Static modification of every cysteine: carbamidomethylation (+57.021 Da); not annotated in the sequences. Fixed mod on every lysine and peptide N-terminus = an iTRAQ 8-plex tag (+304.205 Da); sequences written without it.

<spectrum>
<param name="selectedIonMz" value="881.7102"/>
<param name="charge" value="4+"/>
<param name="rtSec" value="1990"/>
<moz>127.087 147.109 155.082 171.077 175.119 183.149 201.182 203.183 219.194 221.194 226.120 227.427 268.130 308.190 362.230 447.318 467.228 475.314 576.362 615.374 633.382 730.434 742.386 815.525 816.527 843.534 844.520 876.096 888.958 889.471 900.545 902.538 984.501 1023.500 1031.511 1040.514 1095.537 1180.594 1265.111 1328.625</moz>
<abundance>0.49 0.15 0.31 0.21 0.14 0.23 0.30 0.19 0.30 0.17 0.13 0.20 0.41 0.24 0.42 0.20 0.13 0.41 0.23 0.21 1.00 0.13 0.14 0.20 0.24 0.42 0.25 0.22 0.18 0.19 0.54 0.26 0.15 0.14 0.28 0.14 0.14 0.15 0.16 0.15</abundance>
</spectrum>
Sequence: GLTGPIGP(ox)P(ox)GPAGAP(ox)GDKGETGPSGP(ox)AGPTGAR
Match confidence: outside chance
Alternative assignments: GLTGPIGP(ox)P(ox)GPAGAP(ox)GDKGETGPSGPAGP(ox)TGAR (outside chance); GLTGPIGPP(ox)GP(ox)AGAP(ox)GDKGETGPSGP(ox)AGPTGAR (outside chance); GLTGPIGPP(ox)GP(ox)AGAP(ox)GDKGETGPSGPAGP(ox)TGAR (outside chance)
Same sequence; the site is what is uncertain.
Neutral mass: 3522.812 Da
Ions assigned for the first candidate:
y(1) 175.119
y(8) 742.386
y(12) 1040.514
b(1) 362.230
b(2) 475.314
b(3) 576.362
b(4) 633.382
b(5) 730.434
b(6) 843.534
b(7) 900.545
y(12)-NH3 1023.500
b(4)-H2O 615.374
a(2) 447.318
a(6) 815.525
internal GP-CO 127.087
internal GP 155.082
internal GP(ox) 171.077
internal P(ox)GP 268.130

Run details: The sample under study is from Capra hircus. Recorded for this sample: strain: Anhui white goat; material: ovary; itraq mix: prepubertal and pubertal ovaries. Protein cleavage by trypsin. MS instrument: Q Exactive HF.